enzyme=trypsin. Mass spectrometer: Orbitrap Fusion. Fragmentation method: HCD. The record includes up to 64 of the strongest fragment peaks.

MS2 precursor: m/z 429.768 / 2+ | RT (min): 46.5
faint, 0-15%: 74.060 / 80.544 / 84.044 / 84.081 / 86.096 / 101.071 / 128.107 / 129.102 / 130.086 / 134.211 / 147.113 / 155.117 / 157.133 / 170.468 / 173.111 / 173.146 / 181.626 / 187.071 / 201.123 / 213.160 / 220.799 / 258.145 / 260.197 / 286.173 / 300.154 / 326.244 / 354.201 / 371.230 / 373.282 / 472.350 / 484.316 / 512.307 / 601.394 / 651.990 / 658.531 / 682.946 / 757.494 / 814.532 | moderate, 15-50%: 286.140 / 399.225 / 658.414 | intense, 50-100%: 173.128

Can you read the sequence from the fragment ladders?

The precursor ion (m/z 429.768, charge 2+) has a neutral mass of 857.521 Da.

y ladder (C-terminus first), start = water + proton (19.018):
y1 147.113: +128.095 = K
y2 260.197: +113.084 = L/I
y3 373.282: +113.085 = L/I
y4 472.350: +99.068 = V
y5 601.394: +129.044 = E
y6 658.414: +57.020 = G
Interval from the last y ion to the full peptide (MH+): 200.11 = a mass that would fit L/I + S, or T + V

b series, reading in from the N-terminus, initial value a proton (1.007):
b2 201.123: +200.116 = a mass that would fit L/I + S, or T + V
b3 258.145: +57.022 = G

What the steps support is [200.116]GEVLLK; they leave the rest open. I and L are not distinguished.

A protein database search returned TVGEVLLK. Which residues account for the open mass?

- TV: calculated 200.116, observed 200.116
Calculated mass 857.522 Da; observed 857.521 Da.

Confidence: 99%
Peak identities: 147.11 y1, 260.20 y2, 373.28 y3, 472.35 y4, 601.39 y5, 658.41 y6, 201.12 b2, 258.15 b3, 129.10 y1-H2O, 130.09 y1-NH3, 74.06 a1, 173.13 a2, 187.07 internal GE, 213.16 internal VL, 286.14 internal VGE, 326.24 internal VLL, 399.23 internal GEVL, 84.04 E-H2O immonium, 84.08 K-NH3 immonium, 86.10 L/I immonium